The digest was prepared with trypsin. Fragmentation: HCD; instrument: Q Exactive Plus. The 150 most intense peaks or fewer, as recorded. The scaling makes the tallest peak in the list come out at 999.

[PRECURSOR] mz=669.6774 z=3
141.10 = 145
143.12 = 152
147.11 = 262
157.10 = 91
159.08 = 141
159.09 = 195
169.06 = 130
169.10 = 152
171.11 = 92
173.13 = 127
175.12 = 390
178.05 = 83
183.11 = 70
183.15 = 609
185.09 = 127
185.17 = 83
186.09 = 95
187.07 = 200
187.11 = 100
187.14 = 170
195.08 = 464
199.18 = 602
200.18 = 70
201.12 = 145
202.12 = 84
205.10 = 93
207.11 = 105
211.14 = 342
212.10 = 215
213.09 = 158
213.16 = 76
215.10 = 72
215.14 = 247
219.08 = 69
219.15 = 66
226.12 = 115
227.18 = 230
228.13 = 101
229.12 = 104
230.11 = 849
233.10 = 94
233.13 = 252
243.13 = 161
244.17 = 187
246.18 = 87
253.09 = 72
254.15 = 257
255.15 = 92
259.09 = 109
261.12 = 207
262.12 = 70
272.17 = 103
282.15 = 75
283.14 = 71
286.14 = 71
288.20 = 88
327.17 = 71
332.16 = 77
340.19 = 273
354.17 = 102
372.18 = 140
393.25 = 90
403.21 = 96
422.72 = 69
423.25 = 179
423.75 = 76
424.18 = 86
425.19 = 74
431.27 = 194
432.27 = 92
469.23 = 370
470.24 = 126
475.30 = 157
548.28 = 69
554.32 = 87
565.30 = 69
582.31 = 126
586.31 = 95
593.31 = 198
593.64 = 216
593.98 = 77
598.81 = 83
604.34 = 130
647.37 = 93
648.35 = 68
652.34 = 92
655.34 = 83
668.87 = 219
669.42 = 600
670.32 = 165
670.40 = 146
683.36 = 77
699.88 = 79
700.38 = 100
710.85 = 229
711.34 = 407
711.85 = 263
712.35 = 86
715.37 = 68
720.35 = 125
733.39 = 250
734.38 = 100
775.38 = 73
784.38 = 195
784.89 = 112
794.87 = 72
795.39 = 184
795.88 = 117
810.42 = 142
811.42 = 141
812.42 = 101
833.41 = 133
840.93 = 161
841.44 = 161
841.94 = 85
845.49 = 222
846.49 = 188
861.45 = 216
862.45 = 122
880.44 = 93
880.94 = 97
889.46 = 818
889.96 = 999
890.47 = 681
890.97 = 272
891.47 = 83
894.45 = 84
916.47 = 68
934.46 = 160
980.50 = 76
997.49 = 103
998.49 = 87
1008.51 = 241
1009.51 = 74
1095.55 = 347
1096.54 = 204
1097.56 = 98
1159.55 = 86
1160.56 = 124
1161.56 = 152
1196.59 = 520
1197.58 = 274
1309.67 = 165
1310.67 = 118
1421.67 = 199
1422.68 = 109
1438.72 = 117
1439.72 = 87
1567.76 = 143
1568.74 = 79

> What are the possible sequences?
1) TQPLEELTSFQEETAKR: 0.99

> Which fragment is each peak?
175.12 (y1), 202.12 (a2), 212.10 (b2-H2O), 213.09 (b2-NH3), 230.11 (b2), 327.17 (b3), 340.19 (int PLE), 372.18 (int LEE), 422.72 (y7-NH3^2+), 469.23 (int PLEE), 470.24 (int PLEE M+1), 475.30 (y4), 548.28 (y9^2+), 582.31 (int PLEEL), 593.31 (y15^3+), 593.64 (y15^3+ M+1), 593.98 (y15^3+ M+2), 598.81 (y10^2+), 604.34 (y5), 655.34 (y11^2+), 715.37 (y6-H2O), 733.39 (y6), 775.38 (y13-H2O^2+), 784.38 (y13^2+), 784.89 (y13^2+ M+1), 840.93 (y14^2+), 861.45 (y7), 862.45 (y7 M+1), 880.44 (y15-H2O^2+), 880.94 (y15-H2O^2+ M+1), 889.46 (y15^2+), 889.96 (y15^2+ M+1), 890.47 (y15^2+ M+2), 890.97 (y15^2+ M+3), 894.45 (b8-H2O), 1008.51 (y8), 1095.55 (y9), 1096.54 (y9 M+1), 1196.59 (y10), 1309.67 (y11), 1310.67 (y11 M+1), 1438.72 (y12), 1439.72 (y12 M+1), 1567.76 (y13)